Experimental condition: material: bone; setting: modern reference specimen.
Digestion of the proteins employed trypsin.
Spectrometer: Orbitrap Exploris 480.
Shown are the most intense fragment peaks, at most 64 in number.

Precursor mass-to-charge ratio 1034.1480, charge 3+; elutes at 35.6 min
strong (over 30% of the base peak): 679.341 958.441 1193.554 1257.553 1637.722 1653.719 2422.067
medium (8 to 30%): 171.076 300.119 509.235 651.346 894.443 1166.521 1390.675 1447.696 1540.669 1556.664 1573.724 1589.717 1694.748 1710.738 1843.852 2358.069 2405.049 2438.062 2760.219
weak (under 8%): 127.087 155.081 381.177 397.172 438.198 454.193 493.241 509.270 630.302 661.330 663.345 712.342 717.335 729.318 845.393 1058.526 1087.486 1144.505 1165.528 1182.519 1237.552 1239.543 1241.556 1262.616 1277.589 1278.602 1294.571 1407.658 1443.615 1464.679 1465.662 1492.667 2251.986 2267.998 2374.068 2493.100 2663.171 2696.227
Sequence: GLP(+15.99)GPP(+15.99)GAPGPQGFQGPP(+15.99)GEP(+15.99)GEP(+15.99)GASGPM(+15.99)GPR
Posterior probability: 35%
Competing matches: n/a
Measured neutral mass: 3099.422 Da
Fragment assignments:
630.302 y6
717.335 y7
845.393 y9
958.441 y10
1087.486 y11
1144.505 y12
1257.553 y13
1443.615 y15
1556.664 y16
1653.719 y17
1710.738 y18
2267.998 y23
2422.067 y25
2493.100 y26
2663.171 y28
2760.219 y29
1465.662 y31^2
679.341 b8
1058.526 b12
1262.616 b14
1390.675 b15
1447.696 b16
1843.852 b20
894.443 y10-CH4SO
1193.554 y13-CH4SO
1239.543 y13-H2O
1492.667 y16-CH4SO
1589.717 y17-CH4SO
2358.069 y25-CH4SO
2405.049 y25-NH3
2696.227 y29-CH4SO
661.330 b8-H2O
651.346 a8
127.087 int(GP-CO)
155.081 int(GP)
171.076 int(P(+15.99)G)
300.119 int(P(+15.99)GE)
381.177 int(P(+15.99)GPP(+15.99))
397.172 int(PP(+15.99)GE)
438.198 int(P(+15.99)GPP(+15.99)G)
493.241 int(PP(+15.99)GAPG)
509.235 int(P(+15.99)GPP(+15.99)GA)